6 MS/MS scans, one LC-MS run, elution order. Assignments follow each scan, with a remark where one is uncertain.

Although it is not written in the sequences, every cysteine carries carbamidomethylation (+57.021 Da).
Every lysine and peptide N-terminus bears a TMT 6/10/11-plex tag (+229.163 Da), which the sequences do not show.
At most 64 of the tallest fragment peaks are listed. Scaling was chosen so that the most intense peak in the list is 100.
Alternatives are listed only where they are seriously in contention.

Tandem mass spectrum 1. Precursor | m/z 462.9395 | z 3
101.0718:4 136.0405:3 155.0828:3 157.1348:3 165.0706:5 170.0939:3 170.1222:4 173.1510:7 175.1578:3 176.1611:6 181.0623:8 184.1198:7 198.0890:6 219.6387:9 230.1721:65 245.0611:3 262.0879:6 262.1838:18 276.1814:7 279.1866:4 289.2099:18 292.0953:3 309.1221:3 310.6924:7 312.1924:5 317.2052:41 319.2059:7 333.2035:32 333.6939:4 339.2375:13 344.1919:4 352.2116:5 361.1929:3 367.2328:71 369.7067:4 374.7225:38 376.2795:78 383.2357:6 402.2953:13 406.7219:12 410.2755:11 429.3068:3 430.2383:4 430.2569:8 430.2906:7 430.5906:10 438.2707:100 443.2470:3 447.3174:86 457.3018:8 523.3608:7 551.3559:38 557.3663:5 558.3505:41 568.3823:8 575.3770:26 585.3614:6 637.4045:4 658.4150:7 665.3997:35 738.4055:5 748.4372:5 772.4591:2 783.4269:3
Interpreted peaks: imm. Q at 101.0718; b1 2+ at 184.1198; b2 2+ at 219.6387; cleaved tag at 230.1721; internal NM[+15.9949] at 262.0879; b3 2+ at 276.1814; b4 2+ at 333.2035; a1 at 339.2375; b1 at 367.2328; y1 at 376.2795; b5 2+ at 406.7219; a2 at 410.2755; y2-H2O at 429.3068; y2-NH3 at 430.2906; b2 at 438.2707; y2 at 447.3174; a3 at 523.3608; b3 at 551.3559; y3-H2O at 557.3663; y3-NH3 at 558.3505; y3 at 575.3770; a4 at 637.4045; y4-CH4SO at 658.4150; b4 at 665.3997; b5-CH4SO at 748.4372; y5-CH4SO at 772.4591
Peptide call: HALNM[+15.9949]QAK (firm, 99%)

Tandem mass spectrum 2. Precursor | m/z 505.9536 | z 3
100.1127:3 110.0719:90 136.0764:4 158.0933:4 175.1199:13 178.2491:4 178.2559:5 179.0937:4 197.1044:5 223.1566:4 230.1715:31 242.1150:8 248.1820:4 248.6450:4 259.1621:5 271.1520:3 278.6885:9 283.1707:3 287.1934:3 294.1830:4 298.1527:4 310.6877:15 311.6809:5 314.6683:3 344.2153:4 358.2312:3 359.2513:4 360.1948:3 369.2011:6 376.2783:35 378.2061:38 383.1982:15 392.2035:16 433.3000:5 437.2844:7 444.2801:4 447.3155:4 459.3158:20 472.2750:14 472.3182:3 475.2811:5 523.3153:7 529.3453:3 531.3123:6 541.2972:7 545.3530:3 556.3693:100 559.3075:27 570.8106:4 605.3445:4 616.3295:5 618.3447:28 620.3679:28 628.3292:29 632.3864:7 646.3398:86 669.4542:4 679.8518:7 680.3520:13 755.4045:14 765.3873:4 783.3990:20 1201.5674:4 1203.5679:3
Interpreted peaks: imm. H at 110.0719; cleaved tag at 230.1715; y3-CH4SO 2+ at 278.6885; b1 at 287.1934; y3 2+ at 310.6877; b2 at 344.2153; y1-NH3 at 359.2513; y1 at 376.2783; b6-H2O 2+ at 383.1982; b6 2+ at 392.2035; a3 at 444.2801; y2-CH4SO at 459.3158; b3 at 472.2750; y2 at 523.3153; a4 at 531.3123; b4-H2O at 541.2972; y3-CH4SO at 556.3693; b4 at 559.3075; a5 at 618.3447; y3 at 620.3679; b5-H2O at 628.3292; b5 at 646.3398; y4-CH4SO at 669.4542; a6 at 755.4045; b6-H2O at 765.3873; b6 at 783.3990
Peptide call: GGQSSHIPM[+15.9949]K (firm, 99%)

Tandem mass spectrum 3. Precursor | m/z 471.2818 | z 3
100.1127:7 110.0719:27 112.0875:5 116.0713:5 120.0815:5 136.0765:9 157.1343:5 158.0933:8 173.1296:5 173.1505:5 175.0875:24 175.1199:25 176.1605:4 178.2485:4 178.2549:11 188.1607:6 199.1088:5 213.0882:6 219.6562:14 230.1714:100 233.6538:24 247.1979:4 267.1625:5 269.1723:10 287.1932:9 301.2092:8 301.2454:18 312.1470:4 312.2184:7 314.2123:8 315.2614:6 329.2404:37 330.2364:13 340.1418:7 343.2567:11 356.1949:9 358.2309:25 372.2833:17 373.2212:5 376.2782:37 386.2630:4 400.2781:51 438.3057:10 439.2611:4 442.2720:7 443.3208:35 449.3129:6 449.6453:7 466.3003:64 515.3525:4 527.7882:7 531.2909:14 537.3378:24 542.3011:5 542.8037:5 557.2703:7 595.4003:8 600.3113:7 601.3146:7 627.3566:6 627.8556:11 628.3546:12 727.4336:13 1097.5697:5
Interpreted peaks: nothing assigned
Peptide call: not identified

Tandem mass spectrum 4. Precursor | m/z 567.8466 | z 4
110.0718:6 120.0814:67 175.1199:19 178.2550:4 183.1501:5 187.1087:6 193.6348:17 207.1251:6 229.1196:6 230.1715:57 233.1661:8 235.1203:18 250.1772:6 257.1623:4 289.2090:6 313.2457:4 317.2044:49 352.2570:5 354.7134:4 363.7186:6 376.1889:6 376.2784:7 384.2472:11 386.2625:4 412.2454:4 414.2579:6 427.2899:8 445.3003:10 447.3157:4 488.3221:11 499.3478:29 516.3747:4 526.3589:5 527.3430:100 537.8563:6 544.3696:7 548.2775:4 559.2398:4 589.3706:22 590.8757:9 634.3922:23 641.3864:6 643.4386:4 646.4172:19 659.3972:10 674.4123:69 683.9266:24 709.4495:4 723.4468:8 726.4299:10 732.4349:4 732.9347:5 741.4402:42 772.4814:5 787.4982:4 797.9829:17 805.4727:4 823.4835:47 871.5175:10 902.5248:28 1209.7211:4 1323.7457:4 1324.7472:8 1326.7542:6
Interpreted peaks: imm. H at 110.0718; imm. F at 120.0814; y1 at 175.1199; internal VS at 187.1087; internal PH-CO at 207.1251; internal ID at 229.1196; cleaved tag at 230.1715; internal PH at 235.1203; y2-NH3 at 257.1623; a1 at 289.2090; b1 at 317.2044; y6-H2O 2+ at 354.7134; y6 2+ at 363.7186; internal FID at 376.1889; a2 at 386.2625; y7 2+ at 412.2454; b2 at 414.2579; internal SK-H2O at 427.2899; internal SK at 445.3003; y4 at 488.3221; a3 at 499.3478; internal VSK-H2O at 526.3589; b3 at 527.3430; internal VSK at 544.3696; y5 at 589.3706; y8 2+ at 590.8757; y9 2+ at 634.3922; a4 at 646.4172; internal DVSK at 659.3972; b4 at 674.4123; y10 2+ at 683.9266; b9 2+ at 723.4468; y6 at 726.4299; y11-H2O 2+ at 732.4349; y11-H2O 2+ isotope at 732.9347; y11 2+ at 741.4402; b5 at 787.4982; y12 2+ at 797.9829; y7-H2O at 805.4727; y7 at 823.4835; y13 2+ at 871.5175; b6 at 902.5248
Peptide call: SPIFIDVSKPHTTIVR (firm, 99%)

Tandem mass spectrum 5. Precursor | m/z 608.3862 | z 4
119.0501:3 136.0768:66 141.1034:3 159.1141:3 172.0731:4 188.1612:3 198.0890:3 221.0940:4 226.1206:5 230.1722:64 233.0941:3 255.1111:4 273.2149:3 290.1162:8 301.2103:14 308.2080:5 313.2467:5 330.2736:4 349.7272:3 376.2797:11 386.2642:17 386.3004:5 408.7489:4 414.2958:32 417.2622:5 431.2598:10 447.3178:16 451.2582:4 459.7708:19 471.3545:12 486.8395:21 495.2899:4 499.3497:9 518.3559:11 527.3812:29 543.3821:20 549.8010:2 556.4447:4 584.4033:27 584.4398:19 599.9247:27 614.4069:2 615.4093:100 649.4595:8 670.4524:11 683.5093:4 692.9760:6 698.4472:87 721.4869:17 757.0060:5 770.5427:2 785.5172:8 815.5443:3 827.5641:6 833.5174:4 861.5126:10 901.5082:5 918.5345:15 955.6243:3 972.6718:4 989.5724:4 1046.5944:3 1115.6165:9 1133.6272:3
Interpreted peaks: imm. Y at 136.0768; internal GN at 172.0731; internal YG at 221.0940; cleaved tag at 230.1722; a1 at 273.2149; b1 at 301.2103; y4 2+ at 308.2080; y1 at 376.2797; a2 at 386.3004; b2 at 414.2958; y2 at 447.3178; internal LK at 471.3545; y5 2+ at 486.8395; y3 at 518.3559; b3 at 527.3812; y6 2+ at 543.3821; b4 at 584.4033; internal LLK at 584.4398; y7 2+ at 599.9247; y4 at 615.4093; y8 2+ at 649.4595; a5 at 670.4524; internal VLLK at 683.5093; y9 2+ at 692.9760; b5 at 698.4472; y10 2+ at 721.4869; y11 2+ at 757.0060; y12 2+ at 785.5172; a6 at 833.5174; b6 at 861.5126; b7-NH3 at 901.5082; b7 at 918.5345; y5 at 972.6718; b8 at 989.5724; b9 at 1046.5944; b10-H2O at 1115.6165; b10 at 1133.6272
Peptide call: AILGNYGAGSVLLKPAAK (firm, 99%)

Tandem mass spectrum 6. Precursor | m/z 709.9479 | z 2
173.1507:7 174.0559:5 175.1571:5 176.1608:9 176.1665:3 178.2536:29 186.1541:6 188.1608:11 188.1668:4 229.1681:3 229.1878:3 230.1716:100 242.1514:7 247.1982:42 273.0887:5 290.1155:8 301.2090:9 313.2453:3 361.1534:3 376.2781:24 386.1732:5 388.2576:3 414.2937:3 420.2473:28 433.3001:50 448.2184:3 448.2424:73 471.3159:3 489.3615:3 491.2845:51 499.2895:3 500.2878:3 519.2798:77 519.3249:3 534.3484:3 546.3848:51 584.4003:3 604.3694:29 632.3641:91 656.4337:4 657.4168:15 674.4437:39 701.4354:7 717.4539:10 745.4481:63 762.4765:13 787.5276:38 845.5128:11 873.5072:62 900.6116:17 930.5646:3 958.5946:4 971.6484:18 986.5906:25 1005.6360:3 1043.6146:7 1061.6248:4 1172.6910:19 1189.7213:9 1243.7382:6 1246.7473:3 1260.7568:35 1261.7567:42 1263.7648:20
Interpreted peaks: cleaved tag at 230.1716; internal LQ at 242.1514; y1 at 376.2781; a1 at 420.2473; y2 at 433.3001; b1 at 448.2424; a2 at 491.2845; b2 at 519.2798; y3 at 546.3848; a3 at 604.3694; b3 at 632.3641; y4-H2O at 656.4337; y4-NH3 at 657.4168; y4 at 674.4437; precursor-NH3 2+ at 701.4354; a4 at 717.4539; b4 at 745.4481; y5 at 787.5276; a5 at 845.5128; b5 at 873.5072; y6 at 900.6116; a6 at 958.5946; y7 at 971.6484; b6 at 986.5906; b7 at 1043.6146
Peptide call: W[+31.9898]ALLQLGK (good, 90%)

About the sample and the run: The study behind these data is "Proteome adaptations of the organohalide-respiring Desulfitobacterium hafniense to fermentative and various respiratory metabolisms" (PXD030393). This sample is of Desulfitobacterium hafniense DCB-2 origin. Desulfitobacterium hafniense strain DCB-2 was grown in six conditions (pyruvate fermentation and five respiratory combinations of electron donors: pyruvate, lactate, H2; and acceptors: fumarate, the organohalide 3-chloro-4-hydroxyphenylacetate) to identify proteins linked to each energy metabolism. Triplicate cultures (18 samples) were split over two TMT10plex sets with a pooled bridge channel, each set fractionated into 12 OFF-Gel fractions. The sample: strain: DCB-2; material: cells; extract: OFF-Gel peptide fraction; fraction: 12. Cleavage enzyme: trypsin. Note that the data were acquired on Orbitrap Fusion Lumos with HCD fragmentation.